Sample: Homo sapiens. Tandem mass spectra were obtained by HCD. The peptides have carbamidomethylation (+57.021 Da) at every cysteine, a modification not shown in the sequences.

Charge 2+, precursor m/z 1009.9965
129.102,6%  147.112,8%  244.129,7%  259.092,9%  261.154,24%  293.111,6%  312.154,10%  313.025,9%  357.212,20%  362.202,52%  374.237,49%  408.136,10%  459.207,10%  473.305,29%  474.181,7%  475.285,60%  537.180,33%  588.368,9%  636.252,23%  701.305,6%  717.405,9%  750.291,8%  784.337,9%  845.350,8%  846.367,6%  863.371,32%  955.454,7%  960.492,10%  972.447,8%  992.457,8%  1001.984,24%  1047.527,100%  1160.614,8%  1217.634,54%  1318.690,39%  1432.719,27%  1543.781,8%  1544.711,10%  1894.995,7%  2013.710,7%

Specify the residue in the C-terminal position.
K = lysine.

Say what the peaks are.
129.10 y(1)-H2O+ | 147.11 y(1)+ | 244.13 y(2)-NH3+ | 259.09 internal EE | 261.15 y(2)+ | 312.15 b(3)-H2O+ | 362.20 y(3)+ | 459.21 b(4)+ | 474.18 internal SEEQ | 475.29 y(4)+ | 588.37 y(5)+ | 701.31 b(6)+ | 717.41 y(6)+ | 784.34 b(7)-H2O+ | 960.49 y(8)+ | 972.45 b(9)+ | 1047.53 y(9)+ | 1160.61 y(10)+ | 1217.63 y(11)+ | 1318.69 y(12)+ | 1432.72 y(13)+ | 1544.71 b(14)+

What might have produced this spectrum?
LSEEQNTGISQDEILTNK
Match probability: 0.99

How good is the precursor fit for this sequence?
The error is -1.0 ppm relative to the theoretical m/z of 1009.9975.

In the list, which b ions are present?
b4, b6, b9 and b14.

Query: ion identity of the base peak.
m/z 1047.527: y(9)+, the last 9 residues (SQDEILTNK), charge 1+.